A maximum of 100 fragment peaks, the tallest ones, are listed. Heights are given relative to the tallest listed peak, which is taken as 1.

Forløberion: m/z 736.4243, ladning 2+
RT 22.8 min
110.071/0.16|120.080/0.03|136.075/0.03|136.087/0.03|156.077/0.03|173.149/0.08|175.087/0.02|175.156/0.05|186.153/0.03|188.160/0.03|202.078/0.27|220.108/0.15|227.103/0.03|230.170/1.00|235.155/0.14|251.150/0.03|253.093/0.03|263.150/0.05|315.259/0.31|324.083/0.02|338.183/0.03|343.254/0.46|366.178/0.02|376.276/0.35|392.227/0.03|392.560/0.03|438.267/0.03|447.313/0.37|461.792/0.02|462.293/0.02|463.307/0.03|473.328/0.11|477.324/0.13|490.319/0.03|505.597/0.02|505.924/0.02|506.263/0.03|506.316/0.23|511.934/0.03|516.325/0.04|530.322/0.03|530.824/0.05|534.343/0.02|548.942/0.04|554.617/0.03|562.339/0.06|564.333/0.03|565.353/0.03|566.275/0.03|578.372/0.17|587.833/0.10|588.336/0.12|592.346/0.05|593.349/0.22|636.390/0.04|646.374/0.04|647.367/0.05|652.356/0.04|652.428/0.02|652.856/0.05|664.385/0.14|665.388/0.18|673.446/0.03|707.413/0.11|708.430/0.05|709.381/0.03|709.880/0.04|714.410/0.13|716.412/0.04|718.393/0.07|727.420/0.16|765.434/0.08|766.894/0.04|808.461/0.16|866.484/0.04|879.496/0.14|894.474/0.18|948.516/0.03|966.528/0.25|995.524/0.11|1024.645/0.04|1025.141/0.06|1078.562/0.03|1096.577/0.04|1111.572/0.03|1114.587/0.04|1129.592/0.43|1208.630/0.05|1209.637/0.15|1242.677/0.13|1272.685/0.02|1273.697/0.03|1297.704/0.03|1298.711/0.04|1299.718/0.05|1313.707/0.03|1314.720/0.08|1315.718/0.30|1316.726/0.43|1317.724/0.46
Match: [+229.1629]-IYSATETTK[+229.1629]
Probability correct: 0.99
PTMs: a TMT 6/10/11-plex tag on the N-terminus and a TMT 6/10/11-plex tag on K9
Formula: C60[13C]8H112N12[15N]2O21
Calculated mass: 1470.8336 Da
Precursor error: +0.3 ppm
Backbone bonds with an ion: 8 of 8
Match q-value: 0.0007
Neutral mass: 1470.834 Da
Residues the ladder does not order: none
Annotated peaks: 136.075 imm(Y), 230.170 whole tag, 315.259 a1, 343.254 b1, 376.276 y1, 477.324 y2, 506.316 b2, 565.353 a3, 578.372 y3, 593.349 b3, 636.390 a4, 646.374 b4-H2O, 664.385 b4, 707.413 y4, 727.420 prec-H2O^2, 765.434 b5, 808.461 y5, 866.484 a6, 879.496 y6, 894.474 b6, 948.516 y7-H2O, 966.528 y7, 995.524 b7, 1078.562 b8-H2O, 1096.577 b8, 1111.572 y8-H2O, 1129.592 y8

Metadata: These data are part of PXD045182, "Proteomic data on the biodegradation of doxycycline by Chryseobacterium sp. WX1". In terms of species, the sample is from Chryseobacterium sp. P567. The sample: strain: WX1; material: cells; time: 24 h; medium: doxycycline degradation medium. Peptides were generated by digestion with trypsin. Fragment spectra were generated by HCD and measured on Orbitrap Exploris 480.